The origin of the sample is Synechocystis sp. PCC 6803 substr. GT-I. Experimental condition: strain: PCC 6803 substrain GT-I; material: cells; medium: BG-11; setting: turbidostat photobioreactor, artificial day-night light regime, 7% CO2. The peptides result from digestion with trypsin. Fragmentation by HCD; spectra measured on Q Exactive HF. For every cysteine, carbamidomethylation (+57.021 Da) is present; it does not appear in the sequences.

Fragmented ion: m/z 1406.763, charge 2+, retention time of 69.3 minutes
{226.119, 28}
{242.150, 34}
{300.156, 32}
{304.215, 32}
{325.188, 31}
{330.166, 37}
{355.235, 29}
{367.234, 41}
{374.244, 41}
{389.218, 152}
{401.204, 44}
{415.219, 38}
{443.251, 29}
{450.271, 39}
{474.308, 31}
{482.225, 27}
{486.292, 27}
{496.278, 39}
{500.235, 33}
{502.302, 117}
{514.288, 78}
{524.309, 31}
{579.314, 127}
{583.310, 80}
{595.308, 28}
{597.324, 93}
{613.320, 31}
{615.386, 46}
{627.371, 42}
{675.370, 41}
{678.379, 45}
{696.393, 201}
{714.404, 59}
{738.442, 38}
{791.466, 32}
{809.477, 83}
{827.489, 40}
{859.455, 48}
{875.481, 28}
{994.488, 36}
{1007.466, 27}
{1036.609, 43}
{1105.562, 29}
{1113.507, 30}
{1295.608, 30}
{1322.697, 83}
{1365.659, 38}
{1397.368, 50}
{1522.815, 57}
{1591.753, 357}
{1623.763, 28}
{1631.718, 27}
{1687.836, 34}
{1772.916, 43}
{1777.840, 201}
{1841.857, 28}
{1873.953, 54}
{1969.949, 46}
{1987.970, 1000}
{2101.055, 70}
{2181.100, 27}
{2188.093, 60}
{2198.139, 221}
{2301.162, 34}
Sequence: FLQLLPQVTSYSIGNDGQLTLTYLK
Conf.: 90%
Other contenders: none found
PTMs: none
Molecular formula: C130H206N30O39
Calculated mass: 2811.5058 Da
Share of listed intensity explained: 21%
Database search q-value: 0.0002
Protein: Slr0841 protein (slr0841, Q55426)
Observed mass: 2811.511 Da
Order not shown by the fragments: F1-Q3, P6-V8, S10-Y11, S12-I13, G14-D16, G17-L19, T20-L21, T22-K25
Ion assignments:
internal PQV 325.188
internal LQL 355.235
b(3) 389.218
a(4) 474.308
b(4) 502.302
y(4) 524.309
b(5) 615.386
y(6) 738.442
y(9) 1036.609
y(12) 1322.697
y(14) 1522.815
y(16) 1772.916
y(17) 1873.953
y(20)-NH3 2181.100
y(20) 2198.139
Likely interfering peptide: LATEVLSLPIWPEMETETVQTVAEK (2+, m/z 1407.73): b(4) 415.219, b(5) 514.288, b(6) 627.371, y(6) 675.370, b(7) 714.404, b(8) 827.489, y(8) 875.481, y(12) 1365.659, y(14) 1591.753, y(15) 1777.840, y(17) 1987.970, y(18) 2101.055, y(19) 2188.093, y(20) 2301.162